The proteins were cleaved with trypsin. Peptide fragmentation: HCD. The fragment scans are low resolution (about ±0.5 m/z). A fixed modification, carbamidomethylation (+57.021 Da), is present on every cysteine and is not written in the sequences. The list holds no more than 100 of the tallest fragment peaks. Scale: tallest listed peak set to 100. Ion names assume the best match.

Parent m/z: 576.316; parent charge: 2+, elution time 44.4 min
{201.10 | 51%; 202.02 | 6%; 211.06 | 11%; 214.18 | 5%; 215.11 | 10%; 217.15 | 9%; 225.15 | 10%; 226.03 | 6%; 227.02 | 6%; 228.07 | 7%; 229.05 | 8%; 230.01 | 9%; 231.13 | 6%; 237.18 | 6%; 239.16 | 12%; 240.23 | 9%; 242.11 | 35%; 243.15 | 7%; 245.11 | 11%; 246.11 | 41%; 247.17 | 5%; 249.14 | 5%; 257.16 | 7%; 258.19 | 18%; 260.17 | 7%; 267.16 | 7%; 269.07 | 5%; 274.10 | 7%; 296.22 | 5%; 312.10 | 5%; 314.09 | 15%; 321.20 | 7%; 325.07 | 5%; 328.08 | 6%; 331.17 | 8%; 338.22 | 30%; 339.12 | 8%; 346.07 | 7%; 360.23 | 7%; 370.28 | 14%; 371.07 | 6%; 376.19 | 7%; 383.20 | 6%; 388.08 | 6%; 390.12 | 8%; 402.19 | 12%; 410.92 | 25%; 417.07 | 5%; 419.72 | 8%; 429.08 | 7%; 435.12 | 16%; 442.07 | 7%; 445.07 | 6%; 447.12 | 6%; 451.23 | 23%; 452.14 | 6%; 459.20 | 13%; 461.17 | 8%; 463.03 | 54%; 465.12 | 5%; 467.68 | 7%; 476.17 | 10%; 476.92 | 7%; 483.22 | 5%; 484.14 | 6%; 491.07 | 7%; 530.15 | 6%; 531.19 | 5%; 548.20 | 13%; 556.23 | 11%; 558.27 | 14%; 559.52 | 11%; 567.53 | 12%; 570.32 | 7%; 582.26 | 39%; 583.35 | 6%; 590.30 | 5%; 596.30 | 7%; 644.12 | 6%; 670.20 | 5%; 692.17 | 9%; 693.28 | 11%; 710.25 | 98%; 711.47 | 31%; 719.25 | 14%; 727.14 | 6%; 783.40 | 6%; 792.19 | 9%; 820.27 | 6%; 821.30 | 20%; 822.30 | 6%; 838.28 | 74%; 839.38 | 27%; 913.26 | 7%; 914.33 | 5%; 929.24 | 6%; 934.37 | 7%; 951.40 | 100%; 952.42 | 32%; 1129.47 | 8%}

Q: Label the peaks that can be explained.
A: 338.22 is y2+, 451.23 is y3+, 582.26 is y4+, 710.25 is y5+, 838.28 is y6+, 419.72 is y6++, 951.40 is y7+, 476.17 is y7++, 201.10 is b2+, 314.09 is b3+, 570.32 is b5+, 693.28 is y5-NH3+, 821.30 is y6-NH3+, 934.37 is y7-NH3+, 296.22 is b3-H2O+, 567.53 is parent-H2O++, 452.14 is y3+ isotope, 583.35 is y4+ isotope, 822.30 is y6-NH3+ isotope, 839.38 is y6+ isotope, 952.42 is y7+ isotope

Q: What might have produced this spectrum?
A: SILQQMIYR (0.99)

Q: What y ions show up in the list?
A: y2, y3, y4, y5, y6 and y7.

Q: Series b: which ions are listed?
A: b2, b3 and b5.